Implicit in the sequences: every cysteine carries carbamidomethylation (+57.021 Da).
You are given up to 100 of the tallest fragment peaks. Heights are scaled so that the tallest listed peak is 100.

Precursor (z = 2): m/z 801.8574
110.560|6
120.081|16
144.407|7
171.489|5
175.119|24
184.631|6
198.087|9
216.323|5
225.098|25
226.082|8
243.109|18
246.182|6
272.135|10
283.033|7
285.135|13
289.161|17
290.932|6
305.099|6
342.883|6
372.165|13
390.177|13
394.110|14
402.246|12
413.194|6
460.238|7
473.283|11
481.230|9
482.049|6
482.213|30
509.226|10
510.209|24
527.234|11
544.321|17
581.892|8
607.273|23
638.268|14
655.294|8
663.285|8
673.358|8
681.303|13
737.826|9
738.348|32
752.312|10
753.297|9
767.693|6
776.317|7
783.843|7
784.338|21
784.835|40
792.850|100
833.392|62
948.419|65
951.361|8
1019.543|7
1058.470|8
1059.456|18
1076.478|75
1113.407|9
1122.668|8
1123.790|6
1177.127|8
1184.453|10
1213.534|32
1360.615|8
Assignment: QNFHQDCEAAINR (confidence 99%)
Chemical formula: C65H99N23O23S
Calculated mass: 1601.7005 Da
Mass error: -0.2 ppm
Explained intensity: 69%
Cleavages seen: 12 of 12
Measured neutral mass: 1601.700 Da
Stretches of unproven order: none
Peak identities:
- y1 +R, 175.119
- y2 +N, 289.161
- y3 +I, 402.246
- y4 +A, 473.283
- y5 +A, 544.321
- y6 +E, 673.358
- y7 +C, 833.392
- y8 +D, 948.419
- y9 +Q, 1076.478
- y10 +H, 1213.534
- y10++, 607.273
- y11 +F, 1360.615
- y12++ +N, 737.826
- b2 +QN, 243.109
- b3 +F, 390.177
- b4 +H, 527.234
- b5 +Q, 655.294
- y2-NH3, 272.135
- y9-H2O, 1058.470
- y9-NH3, 1059.456
- b2-H2O, 225.098
- b2-NH3, 226.082
- b3-H2O, 372.165
- b4-H2O, 509.226
- b4-NH3, 510.209
- b5-NH3, 638.268
- b6-H2O, 752.312
- b6-NH3, 753.297
- b9-NH3, 1113.407
- precursor-H2O++, 792.850
- int. FH, 285.135
- int. FHQ, 413.194
- Imm-F, 120.081

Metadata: Sample species: Sparus aurata. Sample conditions: material: liver; trial: net handling; time: 45 days. Proteins were subjected to digestion with trypsin. Recorded on Q Exactive.